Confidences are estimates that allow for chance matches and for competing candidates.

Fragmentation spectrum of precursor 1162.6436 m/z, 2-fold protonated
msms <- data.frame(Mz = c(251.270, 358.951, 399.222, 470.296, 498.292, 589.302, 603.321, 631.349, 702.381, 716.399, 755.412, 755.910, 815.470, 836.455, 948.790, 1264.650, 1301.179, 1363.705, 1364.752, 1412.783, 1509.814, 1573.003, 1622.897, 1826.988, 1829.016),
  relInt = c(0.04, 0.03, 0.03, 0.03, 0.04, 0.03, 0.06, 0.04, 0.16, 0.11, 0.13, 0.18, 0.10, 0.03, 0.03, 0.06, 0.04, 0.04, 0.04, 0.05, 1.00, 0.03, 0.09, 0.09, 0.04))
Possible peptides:
* LADVVGFIPPEQTLAVAEEVVK: tentative
Matched peaks:
* 1509.814 = y14+
* 755.412 = y14++
* 1622.897 = y15+
* 1826.988 = y17+
* 399.222 = b4+
* 498.292 = b5+
* 702.381 = b7+
* 815.470 = b8+
* 470.296 = a5+
* 755.910 = y14++ iso1

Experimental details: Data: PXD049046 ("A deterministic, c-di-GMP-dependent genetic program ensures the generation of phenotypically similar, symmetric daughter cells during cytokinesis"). The sample under study is from Myxococcus xanthus. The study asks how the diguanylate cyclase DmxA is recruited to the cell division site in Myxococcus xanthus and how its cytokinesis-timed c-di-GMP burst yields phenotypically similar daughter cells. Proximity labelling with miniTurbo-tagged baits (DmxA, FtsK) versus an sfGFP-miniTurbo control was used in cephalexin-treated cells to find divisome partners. The sample: material: cells; treatment: biotin 100 µM and cephalexin 35 µg/ml; time: 4 h; medium: 1% CTT liquid medium; extract: streptavidin enrichment of biotinylated proteins, on-bead tryptic digest. Digestion enzyme: trypsin. The mass spectrometer used was Orbitrap Exploris 480, with HCD as the fragmentation method.